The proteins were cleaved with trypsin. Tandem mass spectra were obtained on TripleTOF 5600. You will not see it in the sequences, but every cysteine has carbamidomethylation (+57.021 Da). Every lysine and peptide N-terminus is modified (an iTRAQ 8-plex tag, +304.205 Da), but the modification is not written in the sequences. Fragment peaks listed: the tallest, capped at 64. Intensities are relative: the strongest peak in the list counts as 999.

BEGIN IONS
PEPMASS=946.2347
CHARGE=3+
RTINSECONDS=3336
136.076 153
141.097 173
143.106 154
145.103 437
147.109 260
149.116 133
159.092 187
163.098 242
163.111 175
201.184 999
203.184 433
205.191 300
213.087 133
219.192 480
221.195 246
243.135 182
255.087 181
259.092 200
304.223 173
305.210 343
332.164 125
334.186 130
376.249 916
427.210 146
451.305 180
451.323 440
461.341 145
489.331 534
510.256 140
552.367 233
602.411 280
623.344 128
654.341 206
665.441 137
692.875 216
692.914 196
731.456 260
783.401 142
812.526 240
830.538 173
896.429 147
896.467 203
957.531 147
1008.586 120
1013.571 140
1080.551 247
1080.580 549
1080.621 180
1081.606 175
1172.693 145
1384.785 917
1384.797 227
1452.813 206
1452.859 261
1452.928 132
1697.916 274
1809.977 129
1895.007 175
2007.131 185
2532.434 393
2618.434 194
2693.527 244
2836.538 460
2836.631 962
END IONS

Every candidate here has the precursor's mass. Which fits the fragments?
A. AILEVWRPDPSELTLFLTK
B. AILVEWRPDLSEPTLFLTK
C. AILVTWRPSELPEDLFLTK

Choose A, AILEVWRPDPSELTLFLTK. The matched b and y ions number 14 for A, 12 for B and 7 for C.

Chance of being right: 99%
Peak identities:
451.323: y(1)
552.367: y(2)
665.441: y(3)
812.526: y(4)
1452.859: y(10)
2007.131: y(14)
376.249: b(1)
489.331: b(2)
602.411: b(3)
731.456: b(4)
830.538: b(5)
1172.693: b(7)
1384.785: b(9)
1697.916: b(12)
1895.007: b(14)-NH3
461.341: a(2)
2836.631: p
159.092: W immonium
305.210: intact tag